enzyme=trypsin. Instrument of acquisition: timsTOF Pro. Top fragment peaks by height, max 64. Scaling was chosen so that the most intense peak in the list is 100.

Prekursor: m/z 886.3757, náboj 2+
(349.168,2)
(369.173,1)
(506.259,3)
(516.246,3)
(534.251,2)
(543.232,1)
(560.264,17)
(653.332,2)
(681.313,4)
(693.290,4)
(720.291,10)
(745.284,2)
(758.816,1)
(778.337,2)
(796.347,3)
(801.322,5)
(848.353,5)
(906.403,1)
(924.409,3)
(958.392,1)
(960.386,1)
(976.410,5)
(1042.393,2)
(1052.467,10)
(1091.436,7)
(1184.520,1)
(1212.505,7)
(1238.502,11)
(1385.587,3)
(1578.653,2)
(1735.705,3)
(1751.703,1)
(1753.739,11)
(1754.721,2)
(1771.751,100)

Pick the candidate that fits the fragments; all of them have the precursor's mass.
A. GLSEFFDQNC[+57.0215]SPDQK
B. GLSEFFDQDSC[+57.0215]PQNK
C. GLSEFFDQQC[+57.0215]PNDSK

(C)
Matched fragment ions of the b and y series: 11 for A, 11 for B and 16 for C.

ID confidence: very strong, 99%
Identified fragments: 349.168 is y3, 560.264 is y5, 720.291 is y6, 848.353 is y7, 976.410 is y8, 1091.436 is y9, 1238.502 is y10, 1385.587 is y11, 693.290 is y11 2+, 801.322 is y13 2+, 534.251 is b5, 681.313 is b6, 796.347 is b7, 924.409 is b8, 1052.467 is b9, 1212.505 is b10, 543.232 is y5-NH3, 958.392 is y8-H2O, 369.173 is b4-H2O, 516.246 is b5-H2O, 778.337 is b7-H2O, 906.403 is b8-H2O, 506.259 is a5, 1771.751 is prec